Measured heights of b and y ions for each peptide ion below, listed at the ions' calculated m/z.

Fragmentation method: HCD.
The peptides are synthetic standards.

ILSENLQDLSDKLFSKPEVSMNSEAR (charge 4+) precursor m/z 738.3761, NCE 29
175.119 13 y1
227.175 53 b2
246.156 15 y2
314.207 9 b3
557.293 4 b5
560.259 27 y10++
576.274 6 y5
613.309 5 y16+++
624.306 10 y11++
642.319 3 y17+++
667.822 6 y12++
718.356 12 y19+++
741.356 5 y13++
761.042 4 y20+++
794.346 17 y7
798.737 10 y21+++
830.425 6 b22+++
836.751 18 y22+++
852.446 6 b15++
859.435 8 b23+++
879.766 10 y23+++
908.776 100 y24+++
916.494 11 b16++
946.471 28 y25+++
962.975 15 y17++
1077.031 13 y19++
1119.510 44 y10
1141.060 13 y20++

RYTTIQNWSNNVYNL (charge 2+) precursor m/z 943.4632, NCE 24
246.145 26 y2
320.172 3 b2
409.208 34 y3
421.219 4 b3
508.277 2 y4
522.267 5 b4
622.320 3 y5
632.807 3 b10++
635.351 35 b5
689.829 45 b11++
739.363 100 b12++
763.410 28 b6
820.894 12 b13++
823.394 8 y7
877.453 22 b7
877.916 11 b14++
1009.474 6 y8
1063.532 38 b8
1123.517 3 y9
1150.564 14 b9
1251.575 5 y10
1264.607 15 b10
1378.650 12 b11
1477.718 71 b12
1640.782 21 b13

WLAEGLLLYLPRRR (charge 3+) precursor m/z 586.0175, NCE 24
175.119 1 y1
292.691 1 y4++
300.171 22 b2
349.233 1 y5++
371.208 4 b3
430.764 1 y6++
487.306 3 y7++
500.250 2 b4
543.848 5 y8++
557.272 1 b5
600.390 3 y9++
628.901 17 y10++
670.356 1 b6
693.422 18 y11++
728.941 100 y12++
785.483 14 y13++

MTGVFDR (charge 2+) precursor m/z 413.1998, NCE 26
175.119 11 y1
233.095 21 b2
268.645 1 y4++
290.117 3 b3
290.146 3 y2
297.156 1 y5++
347.680 3 y6++
389.185 1 b4
437.214 26 y3
536.283 7 y4
593.304 100 y5
694.352 64 y6

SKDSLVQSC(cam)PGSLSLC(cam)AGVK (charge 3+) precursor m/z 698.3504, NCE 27
147.113 6 y1
216.134 5 b2
303.203 4 y3
324.181 2 y6++
331.161 4 b3
374.240 3 y4
379.706 10 b7++
418.193 2 b4
423.222 6 b8++
424.239 3 y8++
503.237 3 b9++
531.277 12 b5
534.270 15 y5
544.792 100 y11++
623.790 4 b12++
624.807 20 y12++
630.346 31 b6
647.354 19 y6
668.323 2 y13++
680.332 5 b13++
723.848 9 b14++
732.353 8 y14++
734.387 57 y7
758.404 17 b7
845.436 12 b8
847.471 24 y8
934.503 15 y9
991.524 16 y10
1005.467 24 b9
1088.577 77 y11
1246.573 3 b12
1248.608 4 y12
1335.640 5 y13

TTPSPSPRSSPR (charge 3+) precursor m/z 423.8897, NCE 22
203.103 13 b2
272.172 1 y2
350.198 1 y6++
359.204 1 y3
387.187 1 b4
393.714 1 y7++
442.241 8 y8++
446.236 1 y4
485.757 4 y9++
499.749 1 b10++
534.283 100 y10++
584.807 1 y11++

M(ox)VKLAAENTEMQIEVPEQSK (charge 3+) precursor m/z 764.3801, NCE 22
147.113 6 y1
234.145 6 y2
362.203 4 y3
437.229 3 b8++
465.251 28 y8++
487.752 5 b9++
529.280 7 y9++
552.274 27 b10++
559.327 4 b5
588.299 100 y5
594.800 10 y10++
617.794 12 b11++
630.364 4 b6
681.823 50 b12++
687.367 26 y6
738.365 42 b13++
802.887 32 b14++
816.410 70 y7
852.421 25 b15++
873.450 4 b8
929.494 31 y8
965.468 3 b17++
974.498 4 b9
1057.552 16 y9
1103.540 14 b10
1188.593 9 y10
1234.581 9 b11
1362.639 5 b12
1703.834 3 b15

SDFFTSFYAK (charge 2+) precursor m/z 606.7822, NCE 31
147.113 10 y1
203.066 31 b2
218.150 14 y2
350.135 27 b3
381.213 18 y3
505.753 1 y8++
528.282 12 y4
598.251 1 b5
615.314 28 y5
716.361 100 y6
863.430 76 y7
1010.498 32 y8
1125.525 1 y9

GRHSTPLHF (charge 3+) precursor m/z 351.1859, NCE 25
166.086 42 y1
176.098 33 b3++
214.130 25 b2
219.614 25 b4++
257.145 35 y4++
270.138 17 b5++
303.145 70 y2
318.664 16 b6++
351.189 100 b3
375.206 12 b7++
416.229 12 y3
438.221 16 b4
443.736 7 b8++
513.282 75 y4
539.268 21 b5
614.330 11 y5
701.362 3 y6
749.405 28 b7

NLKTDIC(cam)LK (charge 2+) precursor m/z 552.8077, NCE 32
147.113 17 y1
228.134 17 b2
260.197 14 y2
343.198 1 b6++
356.229 2 b3
420.228 20 y3
423.213 1 b7++
439.244 41 y7++
457.277 4 b4
495.786 16 y8++
533.312 28 y4
572.304 8 b5
648.339 20 y5
685.388 9 b6
749.386 100 y6
845.419 6 b7
877.481 75 y7
958.503 3 b8
990.565 3 y8

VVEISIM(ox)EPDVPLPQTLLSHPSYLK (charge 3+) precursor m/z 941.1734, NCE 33
147.113 7 y1
199.144 81 b2
260.197 6 y2
328.187 100 b3
416.222 2 y7++
441.271 13 b4
472.764 1 y8++
510.292 35 y4
528.303 14 b5
529.306 5 y9++
579.830 2 y10++
607.345 55 y5
641.387 3 b6
643.859 1 y11++
692.385 60 y12++
744.404 14 y6
748.927 2 y13++
797.454 24 y14++
831.436 23 y7
846.988 9 y15++
917.465 5 b8
944.520 20 y8
953.028 22 y17++
1017.549 3 y18++
1057.604 11 y9
1091.067 2 y19++
1129.545 3 b10
1158.652 15 y10
1191.125 3 y21++
1228.613 4 b11
1247.667 1 y22++
1286.710 4 y11
1383.763 61 y12
1496.847 5 y13
1593.900 47 y14
1692.968 2 y15
1905.048 4 y17

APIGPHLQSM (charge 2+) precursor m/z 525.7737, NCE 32
150.058 65 y1
169.097 86 b2
237.090 90 y2
282.181 13 b3
339.203 15 b4
343.703 6 b7++
365.149 8 y3
407.732 12 b8++
441.729 7 y8++
451.248 7 b9++
478.233 6 y4
490.255 73 y9++
573.314 23 b6
615.292 13 y5
686.398 28 b7
712.345 30 y6
769.366 100 y7
814.457 45 b8
882.450 80 y8
901.489 20 b9
979.503 18 y9